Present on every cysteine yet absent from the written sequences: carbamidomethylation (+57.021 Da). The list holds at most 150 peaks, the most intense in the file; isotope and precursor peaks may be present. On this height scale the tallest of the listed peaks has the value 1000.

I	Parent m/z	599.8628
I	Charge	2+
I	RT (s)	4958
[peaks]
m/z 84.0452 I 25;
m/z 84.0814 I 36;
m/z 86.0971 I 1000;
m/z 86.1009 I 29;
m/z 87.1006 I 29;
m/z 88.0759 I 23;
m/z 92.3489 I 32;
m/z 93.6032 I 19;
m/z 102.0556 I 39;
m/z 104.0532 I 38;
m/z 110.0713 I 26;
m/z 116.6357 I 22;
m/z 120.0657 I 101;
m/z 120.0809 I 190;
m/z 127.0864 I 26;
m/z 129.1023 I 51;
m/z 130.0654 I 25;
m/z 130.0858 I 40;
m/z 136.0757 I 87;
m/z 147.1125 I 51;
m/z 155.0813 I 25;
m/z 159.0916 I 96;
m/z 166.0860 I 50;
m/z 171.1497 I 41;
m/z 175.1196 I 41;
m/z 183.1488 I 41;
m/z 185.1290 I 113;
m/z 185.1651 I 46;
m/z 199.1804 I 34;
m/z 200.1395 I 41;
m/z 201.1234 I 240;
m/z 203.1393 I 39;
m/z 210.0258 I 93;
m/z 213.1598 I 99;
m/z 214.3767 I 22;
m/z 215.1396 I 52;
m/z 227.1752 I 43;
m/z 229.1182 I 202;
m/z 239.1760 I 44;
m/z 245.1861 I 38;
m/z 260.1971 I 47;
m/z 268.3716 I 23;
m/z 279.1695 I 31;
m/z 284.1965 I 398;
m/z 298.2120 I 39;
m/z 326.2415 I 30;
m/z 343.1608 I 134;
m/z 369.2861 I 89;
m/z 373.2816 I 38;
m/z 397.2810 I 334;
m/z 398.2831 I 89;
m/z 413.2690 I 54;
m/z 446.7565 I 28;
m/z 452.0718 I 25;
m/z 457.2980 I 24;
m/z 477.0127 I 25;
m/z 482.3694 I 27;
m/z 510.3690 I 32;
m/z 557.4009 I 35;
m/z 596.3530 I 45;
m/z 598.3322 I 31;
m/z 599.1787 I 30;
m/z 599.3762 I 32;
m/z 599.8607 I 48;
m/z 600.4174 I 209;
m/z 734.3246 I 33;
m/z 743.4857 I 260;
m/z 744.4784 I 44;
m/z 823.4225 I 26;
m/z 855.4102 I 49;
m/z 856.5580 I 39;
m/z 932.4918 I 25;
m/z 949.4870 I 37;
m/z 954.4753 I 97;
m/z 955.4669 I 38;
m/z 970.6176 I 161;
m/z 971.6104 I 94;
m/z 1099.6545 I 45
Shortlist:
1. VENIWALLLK (0.99)
PTMs: none
Calculated monoisotopic mass: 1197.7121 Da
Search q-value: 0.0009
Taxon: Homo sapiens
Matched peaks:
m/z 147.11: y1+ +K
m/z 260.20: y2+ +L
m/z 373.28: y3+ +L
m/z 557.40: y5+ +AL
m/z 743.49: y6+ +W
m/z 856.56: y7+ +I
m/z 970.62: y8+ +N
m/z 1099.65: y9+ +E
m/z 229.12: b2+ +VE
m/z 343.16: b3+ +N
m/z 129.10: y1-H2O+
m/z 130.09: y1-NH3+
m/z 201.12: a2+
m/z 599.86: parent++
m/z 185.13: internal AL
m/z 199.18: internal LL-CO
m/z 227.18: internal LL
m/z 298.21: internal ALL
m/z 84.05: imm(E-H2O)
m/z 84.08: imm(K-NH3)
m/z 86.10: imm(L/I)
m/z 102.06: imm(E)
m/z 159.09: imm(W)
m/z 87.10: imm(L/I) 13C

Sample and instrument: Material from Homo sapiens was analysed. Label-free proteomic comparison of nasal mucosal tissue from patients with chronic rhinosinusitis and matched non-CRS control subjects, to find differentially expressed proteins linked to epithelial-mesenchymal transition. Only one CRS patient run is present in this deposit. Recorded for this sample: material: nasal mucosa tissue; clinical group: chronic rhinosinusitis. Digestion protease: trypsin. Instrument = Q Exactive HF; fragmentation = HCD.